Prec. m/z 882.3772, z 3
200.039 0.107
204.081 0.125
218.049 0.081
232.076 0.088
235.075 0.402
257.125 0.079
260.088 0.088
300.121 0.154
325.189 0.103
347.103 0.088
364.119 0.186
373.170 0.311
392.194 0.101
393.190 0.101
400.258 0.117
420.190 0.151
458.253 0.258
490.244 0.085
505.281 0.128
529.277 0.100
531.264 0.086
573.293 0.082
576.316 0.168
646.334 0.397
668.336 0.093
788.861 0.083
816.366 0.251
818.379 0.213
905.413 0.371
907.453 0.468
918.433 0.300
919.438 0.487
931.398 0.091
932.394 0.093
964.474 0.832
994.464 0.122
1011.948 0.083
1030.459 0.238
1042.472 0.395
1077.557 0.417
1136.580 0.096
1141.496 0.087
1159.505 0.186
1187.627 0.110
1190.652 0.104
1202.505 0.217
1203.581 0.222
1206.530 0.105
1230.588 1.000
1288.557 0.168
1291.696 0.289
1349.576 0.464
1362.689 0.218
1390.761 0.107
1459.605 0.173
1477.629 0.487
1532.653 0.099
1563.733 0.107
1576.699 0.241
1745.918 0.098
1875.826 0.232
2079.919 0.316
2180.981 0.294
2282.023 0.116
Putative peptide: SM(ox)ETTGFNNAVQFC(cam)HSGDSTPWR
Conf.: near certain
Close rivals: nothing close
Chemical formula: C111H161N33O39S2
Monoisotopic mass: 2644.1071 Da
Intensity explained: 40%
Species: Streptomyces rimosus
Precursor neutral mass: 2644.110 Da
Marked peaks:
200.039 0.107 <unassigned>
204.081 0.125 <unassigned>
218.049 0.081 <unassigned>
232.076 0.088 <unassigned>
235.075 0.402 <b2>
257.125 0.079 <unassigned>
260.088 0.088 <internal-SGD>
300.121 0.154 <b3-CH4SO>
325.189 0.103 <unassigned>
347.103 0.088 <unassigned>
364.119 0.186 <b3>
373.170 0.311 <unassigned>
392.194 0.101 <unassigned>
393.190 0.101 <unassigned>
400.258 0.117 <unassigned>
420.190 0.151 <internal-TGFN>
458.253 0.258 <y3>
490.244 0.085 <unassigned>
505.281 0.128 <unassigned>
529.277 0.100 <unassigned>
531.264 0.086 <unassigned>
573.293 0.082 <unassigned>
576.316 0.168 <unassigned>
646.334 0.397 <y5>
668.336 0.093 <unassigned>
788.861 0.083 <y13^2>
816.366 0.251 <unassigned>
818.379 0.213 <y7>
905.413 0.371 <y8>
907.453 0.468 <unassigned>
918.433 0.300 <unassigned>
919.438 0.487 <unassigned>
931.398 0.091 <unassigned>
932.394 0.093 <unassigned>
964.474 0.832 <unassigned>
994.464 0.122 <unassigned>
1011.948 0.083 <y17^2>
1030.459 0.238 <unassigned>
1042.472 0.395 <y9>
1077.557 0.417 <unassigned>
1136.580 0.096 <unassigned>
1141.496 0.087 <y20^2>
1159.505 0.186 <unassigned>
1187.627 0.110 <unassigned>
1190.652 0.104 <unassigned>
1202.505 0.217 <y10>
1203.581 0.222 <unassigned>
1206.530 0.105 <unassigned>
1230.588 1.000 <unassigned>
1288.557 0.168 <unassigned>
1291.696 0.289 <unassigned>
1349.576 0.464 <y11>
1362.689 0.218 <unassigned>
1390.761 0.107 <unassigned>
1459.605 0.173 <y12-H2O>
1477.629 0.487 <y12>
1532.653 0.099 <unassigned>
1563.733 0.107 <unassigned>
1576.699 0.241 <y13>
1745.918 0.098 <unassigned>
1875.826 0.232 <y16>
2079.919 0.316 <y18>
2180.981 0.294 <y19>
2282.023 0.116 <y20>

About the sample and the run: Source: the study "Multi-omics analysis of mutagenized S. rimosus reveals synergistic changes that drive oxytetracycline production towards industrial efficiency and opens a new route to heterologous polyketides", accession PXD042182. The sample under study is from Streptomyces rimosus subsp. rimosus. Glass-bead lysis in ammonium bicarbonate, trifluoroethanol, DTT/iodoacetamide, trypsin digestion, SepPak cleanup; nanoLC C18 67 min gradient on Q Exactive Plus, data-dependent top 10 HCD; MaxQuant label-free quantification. Recorded for this sample: material: cells. Proteins were subjected to digestion with trypsin. Charge deconvolution was applied to those fragments whose charge was readable.